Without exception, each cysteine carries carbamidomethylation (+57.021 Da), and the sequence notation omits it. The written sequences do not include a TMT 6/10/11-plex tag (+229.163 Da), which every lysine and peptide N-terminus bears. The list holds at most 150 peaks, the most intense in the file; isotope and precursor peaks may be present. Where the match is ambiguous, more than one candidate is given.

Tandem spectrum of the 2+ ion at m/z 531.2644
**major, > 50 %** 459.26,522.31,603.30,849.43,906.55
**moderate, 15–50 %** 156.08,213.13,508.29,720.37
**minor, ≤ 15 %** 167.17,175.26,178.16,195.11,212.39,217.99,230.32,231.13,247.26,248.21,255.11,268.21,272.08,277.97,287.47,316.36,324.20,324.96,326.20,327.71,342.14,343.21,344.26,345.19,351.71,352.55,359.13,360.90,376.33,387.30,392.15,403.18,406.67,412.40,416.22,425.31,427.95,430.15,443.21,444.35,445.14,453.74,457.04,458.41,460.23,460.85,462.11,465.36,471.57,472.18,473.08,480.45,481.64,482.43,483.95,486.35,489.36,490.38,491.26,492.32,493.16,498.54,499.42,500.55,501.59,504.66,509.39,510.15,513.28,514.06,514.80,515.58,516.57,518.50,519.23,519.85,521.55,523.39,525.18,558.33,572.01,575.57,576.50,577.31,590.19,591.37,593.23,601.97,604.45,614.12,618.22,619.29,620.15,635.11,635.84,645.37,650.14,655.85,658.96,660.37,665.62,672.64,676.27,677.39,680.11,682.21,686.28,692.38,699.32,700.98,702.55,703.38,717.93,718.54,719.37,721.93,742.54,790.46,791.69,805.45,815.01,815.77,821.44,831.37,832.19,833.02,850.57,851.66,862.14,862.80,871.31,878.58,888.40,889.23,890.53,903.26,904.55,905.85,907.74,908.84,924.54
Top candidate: NQFTEGH
ID confidence: very strong
Alternative assignments: -
PTMs: only the fixed ones
Error: +0.2 ppm
Intensity explained: 46%
Backbone bonds with an ion: 6 of 6
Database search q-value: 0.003
Protein match: Ribosomal protein L37 (PAPYR_5387, A0ABQ8UJ75)
Residues: 76-82
Species: Paratrimastix pyriformis
Peptide ends: one end was not made by the enzyme
Order taken from the database: none
Assignments: {"156.08": "y1", "195.11": "y2-H2O", "213.13": "y2", "324.20": "y3-H2O", "342.14": "y3", "344.26": "b1", "443.21": "y4", "444.35": "y4 13C", "472.18": "b2", "473.08": "b2 13C", "522.31": "p-H2O++", "590.19": "y5", "619.29": "b3", "620.15": "b3 13C", "720.37": "b4", "821.44": "a5", "831.37": "b5-H2O", "832.19": "b5-H2O 13C", "849.43": "b5", "850.57": "b5 13C", "888.40": "b6-H2O", "906.55": "b6", "907.74": "b6 13C"}

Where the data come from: Taxon: Paratrimastix pyriformis. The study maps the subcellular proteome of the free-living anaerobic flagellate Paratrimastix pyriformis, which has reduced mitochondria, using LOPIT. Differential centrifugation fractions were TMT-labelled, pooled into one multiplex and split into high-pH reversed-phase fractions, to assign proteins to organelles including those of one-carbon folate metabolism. Sample details: material: cells; tmt channels: differential centrifugation subcellular fractions (LOPIT). The proteins had been digested by trypsin. Mass spectrometer Orbitrap Fusion, fragmentation CID. Expect fragment mass errors of up to 0.5 m/z.